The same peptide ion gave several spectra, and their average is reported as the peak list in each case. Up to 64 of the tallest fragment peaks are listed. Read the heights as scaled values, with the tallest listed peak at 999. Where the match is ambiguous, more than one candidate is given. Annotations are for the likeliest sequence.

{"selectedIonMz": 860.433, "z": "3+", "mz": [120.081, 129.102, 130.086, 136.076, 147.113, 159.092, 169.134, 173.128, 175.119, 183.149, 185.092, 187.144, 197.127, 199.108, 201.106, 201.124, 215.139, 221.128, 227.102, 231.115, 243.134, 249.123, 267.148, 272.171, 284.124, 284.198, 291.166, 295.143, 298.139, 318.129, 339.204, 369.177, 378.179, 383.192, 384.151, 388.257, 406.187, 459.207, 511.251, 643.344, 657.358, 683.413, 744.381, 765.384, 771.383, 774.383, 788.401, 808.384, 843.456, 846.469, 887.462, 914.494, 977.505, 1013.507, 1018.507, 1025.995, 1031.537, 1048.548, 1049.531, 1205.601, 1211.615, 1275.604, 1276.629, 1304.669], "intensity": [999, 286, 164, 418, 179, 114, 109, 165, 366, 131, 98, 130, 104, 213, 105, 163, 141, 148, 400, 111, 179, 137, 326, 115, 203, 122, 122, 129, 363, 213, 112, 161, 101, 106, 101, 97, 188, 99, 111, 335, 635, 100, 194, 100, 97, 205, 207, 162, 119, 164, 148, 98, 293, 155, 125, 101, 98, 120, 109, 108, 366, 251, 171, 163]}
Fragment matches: 136.076 (Y immonium); 175.119 (y1); 284.124 (b3-NH3); 284.198 (VAI internal); 298.139 (PEA internal); 369.177 (y6²⁺); 383.192 (b4-NH3); 406.187 (y3); 459.207 (y4-H2O); 683.413 (b7); 744.381 (y14-H2O²⁺); 808.384 (y7); 843.456 (y8-CH4SO); 846.469 (b8); 914.494 (y9-CH4SO); 977.505 (b9); 1049.531 (y10); 1205.601 (b11); 1211.615 (y12-CH4SO); 1275.604 (y12); 1276.629 (y12 M+1); 1304.669 (b12)
Peptide call: KGDVVAIYMPMVPEAAVAM[Oxidation]LAC[Carbamidomethyl]AR [0.90]
PTMs: oxidation on M19 and carbamidomethylation on C22 | Elemental formula: C112H187N29O32S4 | Calculated monoisotopic mass: 2578.2780 Da | Explained intensity: 36% | Bonds covered: 10 of 23 | Protein match: Acetyl-coenzyme A synthetase (acs, P27550) | Protein positions: 131-154 | Stretches of unproven order: K1-I7, P10-M11, P13-E14, A15-V17, M19-A21, C22-A23

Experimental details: The biological source of the sample is Escherichia coli. Fragmentation | HCD.